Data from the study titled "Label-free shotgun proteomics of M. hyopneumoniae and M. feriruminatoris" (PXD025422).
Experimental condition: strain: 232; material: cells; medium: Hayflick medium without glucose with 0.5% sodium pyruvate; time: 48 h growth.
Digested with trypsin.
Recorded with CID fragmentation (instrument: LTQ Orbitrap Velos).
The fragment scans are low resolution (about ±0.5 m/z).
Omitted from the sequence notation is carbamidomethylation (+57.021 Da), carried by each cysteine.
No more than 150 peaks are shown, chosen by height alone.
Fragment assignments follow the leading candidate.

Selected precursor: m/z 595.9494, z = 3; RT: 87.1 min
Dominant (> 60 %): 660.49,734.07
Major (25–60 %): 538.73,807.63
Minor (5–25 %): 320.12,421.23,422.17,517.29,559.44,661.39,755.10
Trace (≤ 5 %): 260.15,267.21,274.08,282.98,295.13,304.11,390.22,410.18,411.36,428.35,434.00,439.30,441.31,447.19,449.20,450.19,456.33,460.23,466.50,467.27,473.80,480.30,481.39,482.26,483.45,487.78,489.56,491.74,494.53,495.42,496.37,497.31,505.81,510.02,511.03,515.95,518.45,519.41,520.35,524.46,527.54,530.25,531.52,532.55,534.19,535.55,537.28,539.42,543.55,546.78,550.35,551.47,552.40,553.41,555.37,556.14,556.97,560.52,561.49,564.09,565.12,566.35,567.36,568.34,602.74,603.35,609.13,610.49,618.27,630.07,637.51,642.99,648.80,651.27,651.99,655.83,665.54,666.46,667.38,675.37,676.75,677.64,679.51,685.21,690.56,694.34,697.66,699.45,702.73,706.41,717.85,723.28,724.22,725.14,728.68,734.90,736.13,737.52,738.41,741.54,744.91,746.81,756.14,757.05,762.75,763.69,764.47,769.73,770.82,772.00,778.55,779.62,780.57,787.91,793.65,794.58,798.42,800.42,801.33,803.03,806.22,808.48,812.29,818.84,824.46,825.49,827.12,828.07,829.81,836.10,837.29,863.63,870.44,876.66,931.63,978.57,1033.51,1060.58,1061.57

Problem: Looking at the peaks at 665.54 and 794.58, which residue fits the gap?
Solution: Observed difference: 129.04. Matching residue: glutamate (E). Residue mass: 129.04.

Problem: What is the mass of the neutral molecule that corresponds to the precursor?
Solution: First m/z − 1.00728, then × 3: 1784.826 Da.

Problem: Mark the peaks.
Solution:
- y(2), 260.15
- b(3), 320.12
- b(4)-18, 449.20
- b(4)-18 isotope, 450.19
- y(7)^2+, 466.50
- y(8)^2+, 515.95
- y(13)^3+, 538.73
- y(9)^2+, 559.44
- y(11)^2+, 660.49
- y(5), 665.54
- y(12)^2+, 734.07
- y(6), 794.58
- y(13)^2+, 807.63

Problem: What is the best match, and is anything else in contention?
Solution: GDFFDSSVHEIYEIK [high]

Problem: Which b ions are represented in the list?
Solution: b3.

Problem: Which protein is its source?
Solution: Protein GrpE (grpE, Q602D9, Mesomycoplasma hyopneumoniae), residues 197 to 211.